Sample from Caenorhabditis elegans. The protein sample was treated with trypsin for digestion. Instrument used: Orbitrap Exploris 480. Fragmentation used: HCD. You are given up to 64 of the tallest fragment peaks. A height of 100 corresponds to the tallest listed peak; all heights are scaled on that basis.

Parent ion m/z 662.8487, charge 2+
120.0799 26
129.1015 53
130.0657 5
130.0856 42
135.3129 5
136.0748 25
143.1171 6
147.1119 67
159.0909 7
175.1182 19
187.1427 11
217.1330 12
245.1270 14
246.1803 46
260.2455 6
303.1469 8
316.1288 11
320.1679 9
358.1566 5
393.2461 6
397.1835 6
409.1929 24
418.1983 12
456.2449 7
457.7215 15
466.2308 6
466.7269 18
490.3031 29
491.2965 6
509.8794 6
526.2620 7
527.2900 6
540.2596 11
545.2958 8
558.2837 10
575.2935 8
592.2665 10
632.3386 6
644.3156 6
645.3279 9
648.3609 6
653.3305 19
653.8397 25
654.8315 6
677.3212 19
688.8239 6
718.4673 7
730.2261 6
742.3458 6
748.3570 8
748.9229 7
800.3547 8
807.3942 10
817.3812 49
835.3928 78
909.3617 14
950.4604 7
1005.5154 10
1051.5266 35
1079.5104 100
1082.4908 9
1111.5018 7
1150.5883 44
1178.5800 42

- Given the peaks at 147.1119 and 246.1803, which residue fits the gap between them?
  Gap of 99.0684 observed, consistent with residue mass 99.0684 for valine (V).

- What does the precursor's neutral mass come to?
  That works out to 1323.683 Da: (m/z − 1.00728) × 2.

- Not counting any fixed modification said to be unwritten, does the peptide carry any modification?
  No, none.

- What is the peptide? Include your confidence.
  * YRDLEASPFVK 99%

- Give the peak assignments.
  1079.5104 [b9], 835.3928 [b7], 147.1119 [y1], 129.1015 [y1-H2O], 817.3812 [b7-H2O], 246.1803 [y2], 1150.5883 [a10], 130.0856 [y1-NH3], 1178.5800 [b10], 490.3031 [y4], 120.0799 [imm(F)], 653.8397 [prec-H2O++], 136.0748 [imm(Y)], 409.1929 [b7-H2O++], 677.3212 [b5], 466.7269 [b8++], 457.7215 [b8-H2O++], 245.1270 [int PF], 217.1330 [int PF-CO], 418.1983 [b7++], 540.2596 [b9++], 807.3942 [a7], 1005.5154 [y9], 320.1679 [b2], 748.3570 [b6], 303.1469 [b2-NH3], 648.3609 [y6], 393.2461 [y3], 358.1566 [int DLE]

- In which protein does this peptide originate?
  NADH-ubiquinone oxidoreductase 75 kDa subunit, mitochondrial (nuo-5, Q9N4Y8), residues 656 to 666.

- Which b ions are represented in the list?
  b2, b5, b6, b7, b8, b9 and b10.

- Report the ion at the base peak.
  Peak m/z 1079.5104 -> b9: the first 9 residues (YRDLEASPF), charge 1+.

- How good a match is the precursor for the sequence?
  The theoretical m/z is 662.8484, which gives an error of +0.4 ppm.